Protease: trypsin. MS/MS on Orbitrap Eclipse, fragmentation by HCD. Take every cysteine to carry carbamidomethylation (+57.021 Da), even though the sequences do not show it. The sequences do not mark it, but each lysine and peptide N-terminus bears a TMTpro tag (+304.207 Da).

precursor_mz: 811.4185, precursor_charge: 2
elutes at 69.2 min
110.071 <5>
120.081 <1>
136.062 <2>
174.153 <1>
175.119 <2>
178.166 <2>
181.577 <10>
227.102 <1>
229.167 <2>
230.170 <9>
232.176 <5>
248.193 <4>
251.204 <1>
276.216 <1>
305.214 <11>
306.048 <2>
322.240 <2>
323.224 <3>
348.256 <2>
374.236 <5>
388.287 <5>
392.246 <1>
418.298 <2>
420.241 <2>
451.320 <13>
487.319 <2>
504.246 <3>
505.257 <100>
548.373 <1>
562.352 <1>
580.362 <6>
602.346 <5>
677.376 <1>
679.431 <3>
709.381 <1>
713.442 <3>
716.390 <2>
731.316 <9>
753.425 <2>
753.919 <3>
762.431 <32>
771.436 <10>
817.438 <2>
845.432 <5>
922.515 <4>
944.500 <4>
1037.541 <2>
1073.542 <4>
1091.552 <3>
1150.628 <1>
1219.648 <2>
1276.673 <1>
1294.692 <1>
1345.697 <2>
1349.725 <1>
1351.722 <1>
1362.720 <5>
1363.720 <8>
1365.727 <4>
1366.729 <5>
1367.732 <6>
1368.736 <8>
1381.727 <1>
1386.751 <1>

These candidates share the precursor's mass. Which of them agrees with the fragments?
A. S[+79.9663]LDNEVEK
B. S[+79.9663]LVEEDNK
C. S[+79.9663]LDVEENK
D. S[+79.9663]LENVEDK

A: S[+79.9663]LDNEVEK. Compare the matched b and y ions: 6 for A, 3 for B, 4 for C and 3 for D.

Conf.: 0.99
Assignments:
mz,ion
305.214,intact tag
451.320,y1
487.319,b2-H3PO4
562.352,y2-H2O
580.362,y2
602.346,b3-H3PO4
679.431,y3
716.390,b4-H3PO4
762.431,precursor-H3PO4^2
845.432,b5-H3PO4
922.515,y5
944.500,b6-H3PO4
1037.541,y6
1073.542,b7-H3PO4
1150.628,y7